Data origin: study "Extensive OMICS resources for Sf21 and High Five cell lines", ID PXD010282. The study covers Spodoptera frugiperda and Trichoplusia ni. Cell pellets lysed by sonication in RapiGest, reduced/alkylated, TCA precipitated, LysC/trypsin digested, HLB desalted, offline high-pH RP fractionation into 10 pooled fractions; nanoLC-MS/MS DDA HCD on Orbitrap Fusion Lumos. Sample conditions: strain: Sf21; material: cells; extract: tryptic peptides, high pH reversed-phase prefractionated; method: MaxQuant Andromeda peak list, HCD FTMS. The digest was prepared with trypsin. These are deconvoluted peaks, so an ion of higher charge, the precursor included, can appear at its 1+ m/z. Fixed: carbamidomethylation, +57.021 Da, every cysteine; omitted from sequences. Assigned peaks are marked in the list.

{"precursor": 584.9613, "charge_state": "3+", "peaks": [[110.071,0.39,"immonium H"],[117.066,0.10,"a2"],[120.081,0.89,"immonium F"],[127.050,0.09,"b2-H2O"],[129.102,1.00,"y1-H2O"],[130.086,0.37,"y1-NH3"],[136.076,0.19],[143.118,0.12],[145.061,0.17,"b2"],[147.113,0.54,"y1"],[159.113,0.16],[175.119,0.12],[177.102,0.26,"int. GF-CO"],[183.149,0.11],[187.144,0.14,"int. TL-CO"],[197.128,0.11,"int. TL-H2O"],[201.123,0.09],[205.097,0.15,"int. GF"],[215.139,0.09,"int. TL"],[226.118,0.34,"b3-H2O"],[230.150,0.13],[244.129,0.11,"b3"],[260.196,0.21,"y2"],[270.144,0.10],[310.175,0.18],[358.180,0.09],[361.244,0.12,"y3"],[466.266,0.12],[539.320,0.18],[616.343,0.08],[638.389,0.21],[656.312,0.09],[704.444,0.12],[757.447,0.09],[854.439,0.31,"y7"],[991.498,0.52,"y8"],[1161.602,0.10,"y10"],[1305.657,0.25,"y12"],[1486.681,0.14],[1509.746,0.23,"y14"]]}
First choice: GSVGFGSGLHGW(diox)AFTLK
Match confidence: probable
Calculated mass: 1751.8631 Da
Precursor mass error: -0.6 ppm
Share of listed intensity explained: 73%
Bond coverage: 9 of 16